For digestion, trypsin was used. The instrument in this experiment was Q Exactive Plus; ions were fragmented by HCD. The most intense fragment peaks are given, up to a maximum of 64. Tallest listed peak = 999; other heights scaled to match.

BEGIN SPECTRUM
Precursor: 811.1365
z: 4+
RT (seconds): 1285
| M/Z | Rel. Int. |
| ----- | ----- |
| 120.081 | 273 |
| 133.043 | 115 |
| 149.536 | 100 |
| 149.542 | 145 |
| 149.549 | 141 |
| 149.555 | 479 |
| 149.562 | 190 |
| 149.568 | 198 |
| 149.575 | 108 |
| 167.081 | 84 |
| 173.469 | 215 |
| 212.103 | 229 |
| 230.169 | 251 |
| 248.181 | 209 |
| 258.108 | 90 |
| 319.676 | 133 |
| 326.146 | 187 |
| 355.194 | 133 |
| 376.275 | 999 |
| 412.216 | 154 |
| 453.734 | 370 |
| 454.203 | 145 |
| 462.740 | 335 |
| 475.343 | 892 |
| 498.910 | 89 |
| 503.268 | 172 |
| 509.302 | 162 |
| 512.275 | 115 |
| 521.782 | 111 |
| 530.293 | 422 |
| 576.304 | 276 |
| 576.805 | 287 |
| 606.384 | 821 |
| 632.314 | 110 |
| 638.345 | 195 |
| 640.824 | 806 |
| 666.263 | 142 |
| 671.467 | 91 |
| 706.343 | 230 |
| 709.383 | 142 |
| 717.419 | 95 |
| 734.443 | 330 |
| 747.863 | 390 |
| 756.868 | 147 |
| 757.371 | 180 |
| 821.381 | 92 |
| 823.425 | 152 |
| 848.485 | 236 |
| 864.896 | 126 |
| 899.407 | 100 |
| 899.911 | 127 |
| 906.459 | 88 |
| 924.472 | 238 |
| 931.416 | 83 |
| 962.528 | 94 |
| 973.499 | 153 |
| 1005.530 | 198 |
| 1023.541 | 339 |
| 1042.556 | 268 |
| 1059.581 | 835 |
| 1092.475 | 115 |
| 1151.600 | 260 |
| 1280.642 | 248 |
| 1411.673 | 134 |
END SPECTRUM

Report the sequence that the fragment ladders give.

The precursor, m/z 811.1365 with charge state 4+, has neutral mass 3240.517 Da.

y ladder, starting at 19.018 for water plus a proton, read from the C-terminus:
y1 376.275: +357.257 = K(+229.16)
y2 475.343: +99.068 = V
y3 606.384: +131.041 = M
y4 734.443: +128.059 = Q
y5 848.485: +114.042 = N
y6 962.528: +114.043 = N
y7 1059.581: +97.053 = P
The gap from the last y ion to the whole peptide (MH+) is 2181.94, which corresponds to a gap, not read here

b ladder (N-terminus first), start = proton (1.007):
b(n) 509.302: +508.295 = a gap, not read here
b(n) 638.345: +129.043 = E
b(n) 709.383: +71.038 = A
b(n) 823.425: +114.042 = N
b(n) 924.472: +101.047 = T
b(n) 1023.541: +99.069 = V
b(n) 1151.600: +128.059 = Q
b(n) 1280.642: +129.042 = E
b(n) 1411.673: +131.031 = M

Joining the ladders at b 1411.673 and y 1059.581: 771.28 = a gap, not read here

From these steps alone: <gap 508.295>EANTVQEM<gap 771.28>PNNQMVK[TMT6plex].

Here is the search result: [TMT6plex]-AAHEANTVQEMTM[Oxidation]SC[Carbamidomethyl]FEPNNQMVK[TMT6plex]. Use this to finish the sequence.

508.295: [TMT6plex]-AAH, 508.296 by calculation
771.28: TM[Oxidation]SC[Carbamidomethyl]FE, 771.257 by calculation
Peptide mass: 3240.508 Da (calculated).

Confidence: confident
Marked peaks: immonium F (120.081) | immonium C(cam) (133.043) | internal PN (212.103) | tag ion (230.169) | internal QE (258.108) | b4(2+) (319.676) | internal PNN (326.146) | b5(2+) (355.194) | y1 (376.275) | b6(2+) (412.216) | b7-H2O(2+) (453.734) | internal PNNQ (454.203) | b7(2+) (462.740) | y2 (475.343) | b8-H2O(2+) (503.268) | b3 (509.302) | b8(2+) (512.275) | y7-NH3(2+) (521.782) | y7(2+) (530.293) | b9(2+) (576.304) | b9(2+) iso1 (576.805) | y3 (606.384) | b10-NH3(2+) (632.314) | b4 (638.345) | b10(2+) (640.824) | b11(2+) (706.343) | b5 (709.383) | y4-NH3 (717.419) | y4 (734.443) | b12-H2O(2+) (747.863) | b12(2+) (756.868) | b12(2+) iso1 (757.371) | b13-H2O(2+) (821.381) | b6 (823.425) | y5 (848.485) | b14-H2O(2+) (864.896) | b7-H2O (906.459) | b7 (924.472) | y6 (962.528) | b8-H2O (1005.530) | b8 (1023.541) | y7-NH3 (1042.556) | y7 (1059.581) | b9 (1151.600) | b10 (1280.642) | b11 (1411.673)